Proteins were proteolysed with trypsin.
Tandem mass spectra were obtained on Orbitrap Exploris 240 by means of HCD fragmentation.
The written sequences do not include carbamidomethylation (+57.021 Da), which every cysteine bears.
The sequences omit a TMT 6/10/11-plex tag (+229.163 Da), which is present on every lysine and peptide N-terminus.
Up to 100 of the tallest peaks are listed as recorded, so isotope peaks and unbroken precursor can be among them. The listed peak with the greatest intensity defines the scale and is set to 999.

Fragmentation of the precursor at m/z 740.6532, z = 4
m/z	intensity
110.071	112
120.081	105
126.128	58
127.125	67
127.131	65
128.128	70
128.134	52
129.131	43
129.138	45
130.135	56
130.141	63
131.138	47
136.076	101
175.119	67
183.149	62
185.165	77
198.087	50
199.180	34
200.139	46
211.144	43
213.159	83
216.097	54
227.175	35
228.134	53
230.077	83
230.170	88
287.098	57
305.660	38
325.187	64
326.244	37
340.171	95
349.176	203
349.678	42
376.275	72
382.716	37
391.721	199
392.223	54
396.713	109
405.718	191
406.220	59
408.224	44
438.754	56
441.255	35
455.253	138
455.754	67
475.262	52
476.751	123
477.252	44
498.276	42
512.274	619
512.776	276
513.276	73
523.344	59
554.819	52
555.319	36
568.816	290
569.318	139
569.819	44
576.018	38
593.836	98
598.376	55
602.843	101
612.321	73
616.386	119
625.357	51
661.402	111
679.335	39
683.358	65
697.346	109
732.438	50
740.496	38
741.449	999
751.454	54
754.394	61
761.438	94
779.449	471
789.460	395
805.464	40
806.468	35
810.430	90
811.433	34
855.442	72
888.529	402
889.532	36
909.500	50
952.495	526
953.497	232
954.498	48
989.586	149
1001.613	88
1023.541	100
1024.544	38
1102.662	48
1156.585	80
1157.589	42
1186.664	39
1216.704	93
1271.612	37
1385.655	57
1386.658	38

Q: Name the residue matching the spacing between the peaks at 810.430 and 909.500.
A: With a residue mass of 99.068, valine (V) matches the gap of 99.070.

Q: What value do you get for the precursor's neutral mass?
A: 2958.584 Da, obtained as 4 × (m/z − 1.00728).

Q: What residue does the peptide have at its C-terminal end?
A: It is arginine (R).

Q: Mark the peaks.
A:
y1: 175.12
y5: 475.26
y6: 612.32
y7: 683.36
y8: 754.39
y9: 855.44
y10: 952.50
y10(2+): 476.75
y12: 1156.59
y13: 1271.61
y14: 1385.66
b4(2+): 305.66
b5: 697.35
b5(2+): 349.18
b6: 810.43
b6(2+): 405.72
b7: 909.50
b7(2+): 455.25
b8: 1023.54
b8(2+): 512.27
b9(2+): 568.82
b10(2+): 625.36
b5-18: 679.34
b5-18(2+): 340.17
b6-18(2+): 396.71
int(IV-28): 185.17
int(II-28): 199.18
int(NI-28): 200.14
int(IV): 213.16
int(II): 227.18
int(NI): 228.13
int(NN(+0.98)): 230.08
int(NN(+0.98)G): 287.10
int(IIV): 326.24
imm H: 110.07
imm F: 120.08
intact tag: 230.17
reporter: 126.13
reporter: 127.13
reporter: 127.13
reporter: 128.13
reporter: 128.13
reporter: 129.13
reporter: 129.14
reporter: 130.14
reporter: 130.14
reporter: 131.14
b5(2+) isotope: 349.68
b6(2+) isotope: 406.22
b7(2+) isotope: 455.75
y10(2+) isotope: 477.25
b8(2+) isotope: 512.78
b8(2+) 2nd isotope: 513.28
b9(2+) isotope: 569.32
b9(2+) 2nd isotope: 569.82
b6 isotope: 811.43
y10 isotope: 953.50
y10 2nd isotope: 954.50
b8 isotope: 1024.54
y12 isotope: 1157.59
y14 isotope: 1386.66

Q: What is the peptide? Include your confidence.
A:
- EHGGSIVNIIVLLNN(+0.98)GFPTAAHTGAAR 98%